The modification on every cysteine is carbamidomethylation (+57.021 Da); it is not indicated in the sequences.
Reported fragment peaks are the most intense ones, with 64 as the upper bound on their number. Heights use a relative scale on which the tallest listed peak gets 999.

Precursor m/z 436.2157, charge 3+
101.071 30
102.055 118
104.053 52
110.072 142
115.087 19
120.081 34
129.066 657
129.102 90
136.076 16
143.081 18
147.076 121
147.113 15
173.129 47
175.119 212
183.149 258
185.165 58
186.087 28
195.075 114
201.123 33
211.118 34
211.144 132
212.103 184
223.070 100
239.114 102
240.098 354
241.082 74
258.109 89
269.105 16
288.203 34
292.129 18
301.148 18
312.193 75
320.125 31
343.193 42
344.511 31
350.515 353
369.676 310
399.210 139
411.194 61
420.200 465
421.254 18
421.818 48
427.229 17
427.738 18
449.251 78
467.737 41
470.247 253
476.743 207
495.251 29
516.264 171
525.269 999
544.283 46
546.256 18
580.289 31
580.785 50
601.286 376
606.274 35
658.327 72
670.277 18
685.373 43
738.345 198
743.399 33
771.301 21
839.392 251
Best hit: EQPLTHMASHR (0.99)
Modifications: none
Calculated monoisotopic mass: 1305.6248 Da
Matched intensity: 73%
Cleavages seen: 8 of 10
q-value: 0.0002
From protein: 1-acyl-sn-glycerol-3-phosphate acyltransferase,putative (BN1205_090430, B9PPK8)
Position in protein: 267-277
Measured neutral mass: 1305.625 Da
Marked peaks: 175.119 -> y1; 399.210 -> y3; 470.247 -> y4; 601.286 -> y5; 301.148 -> y5++; 738.345 -> y6; 369.676 -> y6++; 839.392 -> y7; 420.200 -> y7++; 476.743 -> y8++; 525.269 -> y9++; 350.515 -> y9+++; 258.109 -> b2; 411.194 -> y7-H2O++; 467.737 -> y8-H2O++; 516.264 -> y9-H2O++; 580.289 -> y10-H2O++; 580.785 -> y10-NH3++; 240.098 -> b2-H2O; 241.082 -> b2-NH3; 102.055 -> a1; 183.149 -> int. PL-CO; 211.118 -> int. TH-CO; 211.144 -> int. PL; 239.114 -> int. TH; 269.105 -> int. HM; 312.193 -> int. PLT; 449.251 -> int. PLTH; 101.071 -> immonium Q; 104.053 -> immonium M; 110.072 -> immonium H

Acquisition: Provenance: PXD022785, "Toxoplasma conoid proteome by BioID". Source organism: Toxoplasma gondii RH. The sample: strain: RH Δku80 TATi; material: tachyzoites; treatment: biotin; dose: 150 µM; time: 24 h; medium: ED1 medium in human foreskin fibroblasts; extract: streptavidin pulldown. Protein cleavage by trypsin. Mass spectrometer used: Q Exactive.